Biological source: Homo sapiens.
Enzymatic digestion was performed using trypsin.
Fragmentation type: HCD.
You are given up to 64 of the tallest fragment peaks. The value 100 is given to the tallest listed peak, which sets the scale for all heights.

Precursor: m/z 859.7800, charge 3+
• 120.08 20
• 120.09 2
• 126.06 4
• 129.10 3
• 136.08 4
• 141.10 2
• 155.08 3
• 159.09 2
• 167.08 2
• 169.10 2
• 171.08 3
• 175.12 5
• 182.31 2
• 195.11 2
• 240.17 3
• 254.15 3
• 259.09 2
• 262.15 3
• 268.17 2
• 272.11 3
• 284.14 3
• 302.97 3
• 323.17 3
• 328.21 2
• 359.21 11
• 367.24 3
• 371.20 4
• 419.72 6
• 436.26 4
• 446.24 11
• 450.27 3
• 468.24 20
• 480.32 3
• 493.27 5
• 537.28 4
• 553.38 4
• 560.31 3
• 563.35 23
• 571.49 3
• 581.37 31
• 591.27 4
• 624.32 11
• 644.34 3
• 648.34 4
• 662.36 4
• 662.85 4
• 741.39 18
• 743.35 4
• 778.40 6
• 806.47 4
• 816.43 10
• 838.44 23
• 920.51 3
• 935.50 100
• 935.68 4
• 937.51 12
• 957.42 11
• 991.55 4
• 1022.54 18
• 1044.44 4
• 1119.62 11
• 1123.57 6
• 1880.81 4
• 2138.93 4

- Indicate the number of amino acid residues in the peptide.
  28 amino acid residues.

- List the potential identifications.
  TPGVLLPGAGGAAGFGMTSPPPPTSPSR
Confidence: high

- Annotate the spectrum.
  120.08 → imm(F)
155.08 → internal-PG
175.12 → y1
195.11 → internal-PP
254.15 → internal-PGV
262.15 → y2
268.17 → internal-LPG
359.21 → y3
367.24 → internal-PGVL
371.20 → y7^2
419.72 → y8^2
446.24 → y4
450.27 → b5-H2O
468.24 → y9^2
480.32 → internal-PGVLL
553.38 → a6
563.35 → b6-H2O
581.37 → b6
644.34 → y6
741.39 → y7
806.47 → b9
838.44 → y8
920.51 → b11
935.50 → y9
991.55 → b12
1022.54 → y10
1119.62 → b14
1123.57 → y11

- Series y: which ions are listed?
  y1, y2, y3, y4, y6, y7, y8, y9, y10 and y11.

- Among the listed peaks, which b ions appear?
  b6, b9, b11, b12 and b14.